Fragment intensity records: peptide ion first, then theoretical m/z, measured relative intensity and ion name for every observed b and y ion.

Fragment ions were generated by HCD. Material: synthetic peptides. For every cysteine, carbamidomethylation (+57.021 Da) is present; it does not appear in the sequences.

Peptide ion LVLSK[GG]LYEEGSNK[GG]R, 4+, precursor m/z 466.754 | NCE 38
175.119 = 290 <y1>,
213.160 = 470 <b2>,
309.670 = 120 <y4^2+>,
417.257 = 170 <y2>,
531.300 = 220 <y3>,
618.332 = 480 <y4>,
655.414 = 40 <b5>,
675.353 = 999 <y5>,
804.396 = 659 <y6>,
933.438 = 340 <y7>,
1096.502 = 300 <y8>,
1209.586 = 150 <y9>

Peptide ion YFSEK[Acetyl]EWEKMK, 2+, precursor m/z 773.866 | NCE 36
147.113 = 430 <y1>,
278.153 = 529 <y2>,
311.139 = 460 <b2>,
398.171 = 120 <b3>,
406.248 = 669 <y3>,
510.763 = 160 <y7^2+>,
535.291 = 470 <y4>,
618.800 = 280 <y9^2+>,
692.334 = 150 <y10^2+>,
721.370 = 639 <y5>,
850.413 = 490 <y6>,
1020.518 = 470 <y7>,
1149.561 = 270 <y8>,
1236.593 = 999 <y9>,
1383.661 = 100 <y10>

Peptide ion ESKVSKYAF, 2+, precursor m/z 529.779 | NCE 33
166.086 = 999 <y1>,
217.082 = 50 <b2>,
237.123 = 519 <y2>,
345.177 = 80 <b3>,
400.187 = 100 <y3>,
411.721 = 30 <b7^2+>,
421.742 = 280 <y7^2+>,
444.245 = 190 <b4>,
447.240 = 180 <b8^2+>,
465.258 = 310 <y8^2+>,
528.282 = 160 <y4>,
531.277 = 80 <b5>,
615.314 = 679 <y5>,
659.372 = 90 <b6>,
714.382 = 470 <y6>,
822.436 = 90 <b7>,
842.477 = 130 <y7>,
893.473 = 100 <b8>,
929.509 = 30 <y8>

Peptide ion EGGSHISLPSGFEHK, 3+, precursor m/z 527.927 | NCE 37
147.113 = 232 <y1>,
187.071 = 93 <b2>,
284.172 = 558 <y2>,
309.156 = 35 <y5^2+>,
401.198 = 337 <y7^2+>,
413.214 = 128 <y3>,
468.184 = 163 <b5>,
560.283 = 81 <y4>,
581.268 = 174 <b6>,
617.304 = 430 <y5>,
668.300 = 279 <b7>,
704.336 = 999 <y6>,
781.384 = 116 <b8>,
801.389 = 697 <y7>,
1001.505 = 70 <y9>

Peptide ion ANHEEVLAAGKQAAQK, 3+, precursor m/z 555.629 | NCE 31
147.113 = 649 <y1>,
275.171 = 350 <y2>,
346.208 = 500 <y3>,
365.714 = 210 <y7^2+>,
401.233 = 130 <y8^2+>,
417.246 = 799 <y4>,
545.304 = 999 <y5>,
560.791 = 70 <b11^2+>,
624.820 = 90 <b12^2+>,
660.339 = 110 <b13^2+>,
671.870 = 250 <y13^2+>,
695.857 = 100 <b14^2+>,
730.421 = 100 <y7>,
759.887 = 120 <b15^2+>,
801.458 = 40 <y8>

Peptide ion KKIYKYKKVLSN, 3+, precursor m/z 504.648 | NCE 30
129.102 = 999 <b2^2+>,
133.061 = 539 <y1>,
220.093 = 360 <y2>,
257.197 = 110 <b2>,
331.223 = 60 <b5^2+>,
333.177 = 70 <y3>,
370.281 = 70 <b3>,
412.755 = 70 <b6^2+>,
426.253 = 140 <y7^2+>,
490.300 = 70 <y8^2+>,
533.345 = 160 <b4>,
560.340 = 160 <y5>,
571.832 = 200 <y9^2+>,
628.374 = 709 <y10^2+>,
646.926 = 240 <b10^2+>,
688.435 = 160 <y6>,
690.442 = 400 <b11^2+>,
692.422 = 969 <y11^2+>,
851.499 = 120 <y7>,
979.594 = 50 <y8>

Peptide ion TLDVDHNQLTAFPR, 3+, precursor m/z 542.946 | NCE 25
215.139 = 160 <b2>,
272.172 = 30 <y2>,
330.166 = 40 <b3>,
419.240 = 40 <y3>,
462.215 = 50 <b8^2+>,
490.277 = 80 <y4>,
518.757 = 20 <b9^2+>,
542.288 = 40 <y9^2+>,
569.280 = 20 <b10^2+>,
591.325 = 180 <y5>,
599.802 = 60 <y10^2+>,
649.336 = 80 <y11^2+>,
704.409 = 40 <y6>,
706.849 = 999 <y12^2+>,
763.392 = 60 <y13^2+>,
923.422 = 40 <b8>,
946.510 = 10 <y8>

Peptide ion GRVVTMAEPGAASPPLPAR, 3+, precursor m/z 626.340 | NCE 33
175.119 = 160 <y1>,
257.161 = 40 <b5^2+>,
277.176 = 80 <y5^2+>,
325.703 = 350 <y6^2+>,
343.209 = 130 <y3>,
404.737 = 90 <y8^2+>,
499.758 = 40 <b10^2+>,
517.293 = 120 <y11^2+>,
535.277 = 100 <b11^2+>,
553.346 = 390 <y5>,
644.355 = 140 <b6>,
650.398 = 999 <y6>,
715.392 = 220 <b7>,
737.430 = 360 <y7>,
808.468 = 390 <y8>,
816.432 = 330 <b17^2+>,
844.435 = 959 <b8>,
879.505 = 110 <y9>,
936.526 = 150 <y10>,
998.509 = 110 <b10>,
1033.579 = 160 <y11>,
1069.546 = 100 <b11>,
1140.583 = 80 <b12>,
1227.615 = 90 <b13>

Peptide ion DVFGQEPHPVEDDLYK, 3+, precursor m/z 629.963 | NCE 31
147.113 = 300 <y1>,
215.103 = 589 <b2>,
310.176 = 290 <y2>,
362.171 = 30 <b3>,
419.193 = 20 <b4>,
423.260 = 160 <y3>,
489.743 = 80 <y8^2+>,
538.287 = 120 <y4>,
558.272 = 140 <y9^2+>,
606.798 = 350 <y10^2+>,
653.314 = 80 <y5>,
671.320 = 70 <y11^2+>,
676.294 = 10 <b6>,
735.349 = 80 <y12^2+>,
763.860 = 729 <y13^2+>,
782.357 = 80 <y6>,
837.394 = 999 <y14^2+>,
881.425 = 30 <y7>,
978.478 = 809 <y8>,
1115.537 = 70 <y9>,
1212.589 = 340 <y10>,
1341.632 = 20 <y11>